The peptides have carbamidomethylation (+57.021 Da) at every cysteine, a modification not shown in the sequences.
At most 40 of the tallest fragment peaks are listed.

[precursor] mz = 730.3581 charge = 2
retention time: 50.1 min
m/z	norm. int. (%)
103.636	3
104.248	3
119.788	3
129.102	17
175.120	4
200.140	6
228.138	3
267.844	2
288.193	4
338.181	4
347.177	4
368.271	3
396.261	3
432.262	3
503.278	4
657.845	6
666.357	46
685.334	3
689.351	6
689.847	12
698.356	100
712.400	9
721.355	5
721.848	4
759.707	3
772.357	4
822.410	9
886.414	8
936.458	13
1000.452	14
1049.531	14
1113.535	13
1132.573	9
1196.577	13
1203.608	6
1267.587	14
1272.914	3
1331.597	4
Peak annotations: 175.120 y1, 338.181 y2, 685.334 y5, 772.357 y6, 886.414 y7, 1000.452 y8, 1113.535 y9, 1331.597 y11, 200.140 b2, 347.177 b3, 822.410 y7-CH4SO, 936.458 y8-CH4SO, 1049.531 y9-CH4SO, 1196.577 y10-CH4SO, 396.261 b4-CH4SO, 1267.587 b11-H2O, 698.356 precursor-CH4SO 2+, 721.355 precursor-H2O 2+, 721.848 precursor-NH3 2+
ID: KAM(+15.99)LNNSM(+15.99)SLYR (0.99)
Modified residues: oxidation on M3 and oxidation on M8 | Intensity explained: 62% | Cleavages seen: 9 of 11 | Protein match: Succinate dehydrogenase [ubiquinone] iron-sulfur subunit, mitochondrial (SDH2, P21801) | Protein positions: 224-235 | Taxon: Saccharomyces cerevisiae

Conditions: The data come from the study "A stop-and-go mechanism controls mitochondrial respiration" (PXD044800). Sample organism: Saccharomyces cerevisiae. Sample conditions: material: mitochondria. Peptides were generated by digestion with trypsin. Spectra from Orbitrap Exploris 480.